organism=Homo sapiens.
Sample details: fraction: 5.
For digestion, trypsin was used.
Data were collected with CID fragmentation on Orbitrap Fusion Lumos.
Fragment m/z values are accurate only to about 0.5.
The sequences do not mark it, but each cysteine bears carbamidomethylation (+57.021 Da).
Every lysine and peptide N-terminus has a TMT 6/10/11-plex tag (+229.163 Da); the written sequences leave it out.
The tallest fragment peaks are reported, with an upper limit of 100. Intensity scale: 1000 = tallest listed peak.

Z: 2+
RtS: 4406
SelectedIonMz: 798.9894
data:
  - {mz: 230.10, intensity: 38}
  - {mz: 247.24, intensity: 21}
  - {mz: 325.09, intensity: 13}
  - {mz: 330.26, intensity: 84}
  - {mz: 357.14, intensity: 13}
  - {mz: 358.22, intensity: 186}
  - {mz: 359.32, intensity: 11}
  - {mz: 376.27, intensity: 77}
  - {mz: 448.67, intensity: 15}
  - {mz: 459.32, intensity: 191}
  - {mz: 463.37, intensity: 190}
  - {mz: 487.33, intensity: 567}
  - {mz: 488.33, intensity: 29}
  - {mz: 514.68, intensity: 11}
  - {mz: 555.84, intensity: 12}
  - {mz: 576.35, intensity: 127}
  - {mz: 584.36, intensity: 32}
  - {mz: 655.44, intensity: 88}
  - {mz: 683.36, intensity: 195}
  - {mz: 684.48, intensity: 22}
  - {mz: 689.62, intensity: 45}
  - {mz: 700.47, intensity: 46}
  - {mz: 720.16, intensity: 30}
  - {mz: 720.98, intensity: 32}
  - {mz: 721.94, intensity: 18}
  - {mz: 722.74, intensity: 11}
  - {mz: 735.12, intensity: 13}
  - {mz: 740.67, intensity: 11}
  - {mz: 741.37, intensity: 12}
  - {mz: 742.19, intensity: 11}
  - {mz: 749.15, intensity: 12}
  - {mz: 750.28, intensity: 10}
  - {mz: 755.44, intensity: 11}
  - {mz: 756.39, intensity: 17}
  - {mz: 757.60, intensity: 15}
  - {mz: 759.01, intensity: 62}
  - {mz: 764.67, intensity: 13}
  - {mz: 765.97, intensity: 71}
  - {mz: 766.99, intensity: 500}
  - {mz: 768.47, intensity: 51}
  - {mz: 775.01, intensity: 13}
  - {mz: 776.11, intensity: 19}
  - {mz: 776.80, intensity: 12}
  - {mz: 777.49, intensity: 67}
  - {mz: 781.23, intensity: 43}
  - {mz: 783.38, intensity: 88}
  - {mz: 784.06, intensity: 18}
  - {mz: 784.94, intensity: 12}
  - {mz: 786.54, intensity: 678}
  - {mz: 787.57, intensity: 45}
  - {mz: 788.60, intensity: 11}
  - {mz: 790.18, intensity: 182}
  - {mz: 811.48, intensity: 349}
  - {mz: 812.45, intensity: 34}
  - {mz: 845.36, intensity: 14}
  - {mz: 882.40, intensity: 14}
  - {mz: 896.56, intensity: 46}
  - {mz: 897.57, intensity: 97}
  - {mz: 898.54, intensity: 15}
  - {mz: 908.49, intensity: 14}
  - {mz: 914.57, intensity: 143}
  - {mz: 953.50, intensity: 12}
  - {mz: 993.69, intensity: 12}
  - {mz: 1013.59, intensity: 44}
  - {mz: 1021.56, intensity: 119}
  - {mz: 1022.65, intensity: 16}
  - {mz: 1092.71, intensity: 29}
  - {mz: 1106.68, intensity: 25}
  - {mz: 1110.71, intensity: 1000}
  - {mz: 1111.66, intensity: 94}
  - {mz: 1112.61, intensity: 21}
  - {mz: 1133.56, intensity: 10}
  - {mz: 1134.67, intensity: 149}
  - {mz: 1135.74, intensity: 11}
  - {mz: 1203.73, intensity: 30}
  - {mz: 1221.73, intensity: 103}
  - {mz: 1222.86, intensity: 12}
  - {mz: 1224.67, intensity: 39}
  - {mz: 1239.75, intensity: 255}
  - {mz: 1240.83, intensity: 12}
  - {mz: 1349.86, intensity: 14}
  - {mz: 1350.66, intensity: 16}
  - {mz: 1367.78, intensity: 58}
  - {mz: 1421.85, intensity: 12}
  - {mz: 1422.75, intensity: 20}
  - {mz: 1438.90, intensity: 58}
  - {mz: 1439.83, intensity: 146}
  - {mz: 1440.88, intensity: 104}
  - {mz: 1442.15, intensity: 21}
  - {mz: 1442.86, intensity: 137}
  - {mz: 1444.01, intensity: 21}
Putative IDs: {"QEPVQPLLSK": "99%"}
Mods: only the fixed ones | Formula: C67[13C]8H127N15[15N]2O20 | Theoretical neutral mass: 1595.9652 Da | Mass error: -0.6 ppm | Explained intensity: 73% | Backbone bonds with an ion: 9 of 9 | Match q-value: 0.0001 | Protein match: Protein FAM110A (FAM110A, Q9BQ89) | Organism: Homo sapiens | Order not fixed by the main ion series: none
Identified fragments:
330.26: a1+
358.22: b1+
376.27: y1+
459.32: a2+
463.37: y2+
487.33: b2+
488.33: b2+ 13C
576.35: y3+
584.36: b3+
655.44: a4+
683.36: b4+
684.48: b4+ 13C
689.62: y4+
768.47: y5-H2O+
783.38: a5+
786.54: y5+
787.57: y5+ 13C
790.18: p-H2O++
811.48: b5+
812.45: b5+ 13C
896.56: y6-H2O+
897.57: y6-NH3+
898.54: y6-NH3+ 13C
914.57: y6+
1013.59: y7+
1021.56: b7+
1022.65: b7+ 13C
1092.71: y8-H2O+
1106.68: a8+
1110.71: y8+
1111.66: y8+ 13C
1134.67: b8+
1135.74: b8+ 13C
1203.73: b9-H2O+
1221.73: b9+
1222.86: b9+ 13C
1239.75: y9+
1240.83: y9+ 13C